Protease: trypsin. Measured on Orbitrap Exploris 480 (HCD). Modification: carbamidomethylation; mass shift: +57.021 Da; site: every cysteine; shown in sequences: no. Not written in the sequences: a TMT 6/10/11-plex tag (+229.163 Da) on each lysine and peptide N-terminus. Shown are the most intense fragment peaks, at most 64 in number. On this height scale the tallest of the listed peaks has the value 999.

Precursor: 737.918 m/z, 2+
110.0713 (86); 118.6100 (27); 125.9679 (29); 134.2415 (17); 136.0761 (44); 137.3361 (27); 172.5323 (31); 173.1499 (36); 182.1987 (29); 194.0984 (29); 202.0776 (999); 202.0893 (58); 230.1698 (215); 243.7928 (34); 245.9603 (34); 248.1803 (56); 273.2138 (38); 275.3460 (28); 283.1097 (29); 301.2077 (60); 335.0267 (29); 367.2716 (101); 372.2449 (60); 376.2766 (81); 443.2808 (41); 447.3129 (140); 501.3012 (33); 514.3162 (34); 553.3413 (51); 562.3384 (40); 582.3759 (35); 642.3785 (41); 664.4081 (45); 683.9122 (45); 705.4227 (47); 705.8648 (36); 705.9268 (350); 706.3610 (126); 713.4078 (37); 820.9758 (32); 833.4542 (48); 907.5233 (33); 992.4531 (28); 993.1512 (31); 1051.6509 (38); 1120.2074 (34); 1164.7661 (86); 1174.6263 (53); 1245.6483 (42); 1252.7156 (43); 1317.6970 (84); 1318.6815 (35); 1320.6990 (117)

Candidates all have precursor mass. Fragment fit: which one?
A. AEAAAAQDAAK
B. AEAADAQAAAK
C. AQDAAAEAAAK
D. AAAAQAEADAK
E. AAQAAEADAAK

Choice D, AAAAQAEADAK.

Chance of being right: 99%
Fragment ions: {"intact tag": 230.1698, "a1": 273.2138, "b1": 301.2077, "b2": 372.2449, "y1": 376.2766, "b3": 443.2808, "y2": 447.3129, "b4": 514.3162, "y3": 562.3384, "b5": 642.3785, "b6": 713.4078, "y6": 833.4542, "y10": 1174.6263}